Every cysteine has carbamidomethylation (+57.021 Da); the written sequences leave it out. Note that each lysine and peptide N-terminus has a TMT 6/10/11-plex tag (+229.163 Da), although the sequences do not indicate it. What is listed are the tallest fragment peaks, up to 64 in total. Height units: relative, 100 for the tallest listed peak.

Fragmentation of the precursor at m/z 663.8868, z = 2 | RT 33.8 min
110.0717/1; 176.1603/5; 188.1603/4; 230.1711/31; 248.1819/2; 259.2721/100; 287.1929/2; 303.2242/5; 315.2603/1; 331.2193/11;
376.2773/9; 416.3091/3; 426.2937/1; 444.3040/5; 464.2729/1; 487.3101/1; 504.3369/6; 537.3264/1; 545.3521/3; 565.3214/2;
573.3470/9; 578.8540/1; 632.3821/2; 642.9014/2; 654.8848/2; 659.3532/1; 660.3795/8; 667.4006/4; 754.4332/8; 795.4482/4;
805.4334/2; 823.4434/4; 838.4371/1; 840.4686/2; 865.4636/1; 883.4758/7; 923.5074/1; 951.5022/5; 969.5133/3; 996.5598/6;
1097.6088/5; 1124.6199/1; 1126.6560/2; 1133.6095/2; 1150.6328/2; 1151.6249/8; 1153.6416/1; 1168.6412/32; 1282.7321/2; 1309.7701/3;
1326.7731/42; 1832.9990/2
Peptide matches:
- TIESYQK 99%
Modified residues: only the fixed ones
Elemental formula: C54[13C]8H101N11[15N]2O18
Calculated monoisotopic mass: 1325.7597 Da
Precursor mass error: -0.5 ppm
Precursor neutral mass: 1325.759 Da
Residues the ladder does not order: none
Fragment matches:
230.1711  tag ion
303.2242  a1
331.2193  b1
376.2773  y1
416.3091  a2
426.2937  b2-H2O
444.3040  b2
487.3101  y2-NH3
504.3369  y2
545.3521  a3
573.3470  b3
632.3821  a4
654.8848  p-H2O^2+
660.3795  b4
667.4006  y3
754.4332  y4
795.4482  a5
805.4334  b5-H2O
823.4434  b5
865.4636  y5-H2O
883.4758  y5
923.5074  a6
951.5022  b6
996.5598  y6
1326.7731  p

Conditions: The sample is from Bacillus subtilis PY79. Conditions of this sample: strain: PY79; material: mature spores; extract: high pH reversed-phase peptide fraction; fraction: 4. The digest was prepared with trypsin. Spectrometer: Orbitrap Fusion.